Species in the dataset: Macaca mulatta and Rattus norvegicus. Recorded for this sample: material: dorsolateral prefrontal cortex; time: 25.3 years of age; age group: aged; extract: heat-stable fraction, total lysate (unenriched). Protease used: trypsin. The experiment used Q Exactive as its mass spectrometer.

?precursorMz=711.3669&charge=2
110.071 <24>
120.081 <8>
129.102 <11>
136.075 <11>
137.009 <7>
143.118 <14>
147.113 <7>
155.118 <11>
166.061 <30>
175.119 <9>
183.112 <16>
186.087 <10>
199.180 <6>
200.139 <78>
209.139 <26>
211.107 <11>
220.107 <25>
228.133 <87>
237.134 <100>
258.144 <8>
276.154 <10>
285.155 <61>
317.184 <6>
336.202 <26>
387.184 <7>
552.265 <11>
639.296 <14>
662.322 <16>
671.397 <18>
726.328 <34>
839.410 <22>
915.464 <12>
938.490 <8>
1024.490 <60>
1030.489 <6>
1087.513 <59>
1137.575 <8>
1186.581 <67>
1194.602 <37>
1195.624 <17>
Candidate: NLGIGQISSFEEK
Conf.: 99%
Modifications: none | Monoisotopic mass: 1420.7198 Da | Error: -0.4 ppm | Share of listed intensity explained: 49% | Bonds covered: 9 of 12 | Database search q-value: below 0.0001 | Protein: Malate dehydrogenase (MDH2, G7MNY8) | Residues: 302-314 | Taxon: Macaca mulatta | Residues the ladder does not order: N1-L2, G5-Q6, F10-E11
Marked peaks: 120.081 [imm(F)], 129.102 [y1-H2O], 147.113 [y1], 186.087 [internal GQ], 200.139 [a2], 211.107 [b2-NH3], 228.133 [b2], 258.144 [y2-H2O], 276.154 [y2], 285.155 [b3], 387.184 [y3-H2O], 552.265 [y4], 639.296 [y5], 726.328 [y6], 839.410 [y7], 1024.490 [y9], 1137.575 [y10], 1194.602 [y11]